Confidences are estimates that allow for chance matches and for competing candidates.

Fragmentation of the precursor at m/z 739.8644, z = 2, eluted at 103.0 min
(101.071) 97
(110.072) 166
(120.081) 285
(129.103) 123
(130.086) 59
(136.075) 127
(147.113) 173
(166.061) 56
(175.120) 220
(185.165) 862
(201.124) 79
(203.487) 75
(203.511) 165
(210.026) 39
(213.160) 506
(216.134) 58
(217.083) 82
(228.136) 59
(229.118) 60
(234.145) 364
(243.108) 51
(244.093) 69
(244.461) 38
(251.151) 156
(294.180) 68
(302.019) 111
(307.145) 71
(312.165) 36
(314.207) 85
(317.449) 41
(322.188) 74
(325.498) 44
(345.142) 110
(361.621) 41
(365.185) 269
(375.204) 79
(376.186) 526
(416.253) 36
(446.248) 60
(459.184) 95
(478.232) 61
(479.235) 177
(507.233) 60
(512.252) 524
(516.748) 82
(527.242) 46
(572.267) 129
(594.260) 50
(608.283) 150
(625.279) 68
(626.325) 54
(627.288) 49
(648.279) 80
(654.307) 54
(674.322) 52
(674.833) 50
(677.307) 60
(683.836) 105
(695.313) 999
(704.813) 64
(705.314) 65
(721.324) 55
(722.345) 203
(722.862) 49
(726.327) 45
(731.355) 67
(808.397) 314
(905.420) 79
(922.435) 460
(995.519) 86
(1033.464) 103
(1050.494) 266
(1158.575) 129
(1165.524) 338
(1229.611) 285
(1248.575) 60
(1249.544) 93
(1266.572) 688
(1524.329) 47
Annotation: 101.071: immonium Q; 175.120: y1+; 185.165: a2+; 201.124: internal VT; 213.160: b2+; 217.083: internal TD; 228.136: internal NI; 243.108: internal QN; 244.093: internal DQ; 314.207: b3+; 345.142: internal TDQ; 459.184: internal TDQN; 479.235: y3+; 516.748: y8-H2O++; 608.283: y4+; 625.279: y10-NH3++; 654.307: b6-NH3+; 674.322: y11-H2O++; 677.307: y5-H2O+; 695.313: y5+; 731.355: precursor-NH3++; 808.397: y6+; 905.420: y7-NH3+; 922.435: y7+; 1033.464: y8-NH3+; 1050.494: y8+; 1165.524: y9+; 1248.575: y10-H2O+; 1249.544: y10-NH3+; 1266.572: y10+
Proposed sequence: LVTDQNISENW(+3.99)R
Certainty: highly likely
Close rivals: none close
Theoretical neutral mass: 1477.7161 Da; Share of listed intensity explained: 53%; Cleavages seen: 9 of 11; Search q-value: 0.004; Taxon: Homo sapiens; Order not fixed by the main ion series: L1-V2, N10-W11

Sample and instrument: Organism: Homo sapiens. The sample: run type: pooled QC; method: Q Exactive HF-X, label-free data-dependent acquisition, unfractionated. Proteolytic enzyme: trypsin. Fragmentation technique: HCD.